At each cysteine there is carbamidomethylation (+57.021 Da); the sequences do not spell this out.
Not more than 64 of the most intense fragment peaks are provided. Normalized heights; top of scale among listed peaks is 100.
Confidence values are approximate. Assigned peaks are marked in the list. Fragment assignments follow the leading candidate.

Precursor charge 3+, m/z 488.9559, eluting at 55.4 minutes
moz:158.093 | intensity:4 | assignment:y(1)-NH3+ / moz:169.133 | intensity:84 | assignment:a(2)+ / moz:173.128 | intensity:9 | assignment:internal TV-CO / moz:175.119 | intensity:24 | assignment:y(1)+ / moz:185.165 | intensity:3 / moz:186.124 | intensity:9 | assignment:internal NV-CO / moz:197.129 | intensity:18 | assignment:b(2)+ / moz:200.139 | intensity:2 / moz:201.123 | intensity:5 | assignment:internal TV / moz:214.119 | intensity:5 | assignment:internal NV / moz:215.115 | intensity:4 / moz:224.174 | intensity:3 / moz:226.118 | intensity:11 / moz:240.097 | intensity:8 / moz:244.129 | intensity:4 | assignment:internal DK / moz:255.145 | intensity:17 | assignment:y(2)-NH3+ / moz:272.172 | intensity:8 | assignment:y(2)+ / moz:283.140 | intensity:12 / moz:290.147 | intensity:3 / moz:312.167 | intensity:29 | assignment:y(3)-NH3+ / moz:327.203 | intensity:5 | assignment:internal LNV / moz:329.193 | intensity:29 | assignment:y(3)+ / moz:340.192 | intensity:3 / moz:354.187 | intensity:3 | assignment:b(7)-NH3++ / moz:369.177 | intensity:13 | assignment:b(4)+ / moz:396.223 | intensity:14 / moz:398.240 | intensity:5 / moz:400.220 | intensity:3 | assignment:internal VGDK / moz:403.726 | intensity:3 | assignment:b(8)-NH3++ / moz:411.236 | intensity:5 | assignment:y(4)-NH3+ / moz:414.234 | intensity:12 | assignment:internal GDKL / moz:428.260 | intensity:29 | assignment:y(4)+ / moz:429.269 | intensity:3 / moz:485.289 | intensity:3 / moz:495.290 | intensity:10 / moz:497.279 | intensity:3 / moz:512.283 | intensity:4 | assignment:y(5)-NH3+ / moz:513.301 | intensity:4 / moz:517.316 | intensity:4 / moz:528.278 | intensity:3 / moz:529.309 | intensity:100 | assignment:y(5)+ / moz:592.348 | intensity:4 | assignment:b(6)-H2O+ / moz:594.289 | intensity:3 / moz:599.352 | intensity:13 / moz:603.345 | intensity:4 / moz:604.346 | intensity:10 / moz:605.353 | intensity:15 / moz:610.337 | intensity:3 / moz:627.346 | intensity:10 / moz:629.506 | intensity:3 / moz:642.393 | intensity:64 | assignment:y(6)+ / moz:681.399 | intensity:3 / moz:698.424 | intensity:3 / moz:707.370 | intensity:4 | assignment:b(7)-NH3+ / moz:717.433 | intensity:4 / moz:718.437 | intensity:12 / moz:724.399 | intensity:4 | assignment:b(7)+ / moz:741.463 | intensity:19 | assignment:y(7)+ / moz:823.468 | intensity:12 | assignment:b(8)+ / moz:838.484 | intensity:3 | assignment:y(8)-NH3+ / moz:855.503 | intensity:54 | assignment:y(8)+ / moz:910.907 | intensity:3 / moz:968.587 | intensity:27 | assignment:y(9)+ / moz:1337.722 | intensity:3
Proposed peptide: PVGDKLNVITVGPR
Confidence: almost certain
Lower-ranked matches: nothing close
Modified residues: none
Precursor mass error: -0.1 ppm
Explained intensity: 77%
Backbone bonds with an ion: 11 of 13
Source protein: Catalase (CAT, P04040)
Location: 34-47
Species: Homo sapiens

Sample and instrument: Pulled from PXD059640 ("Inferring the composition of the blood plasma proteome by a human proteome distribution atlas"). The origin of the sample is Homo sapiens. The proteins underwent trypsin digestion. Run on Q Exactive, fragmented with HCD.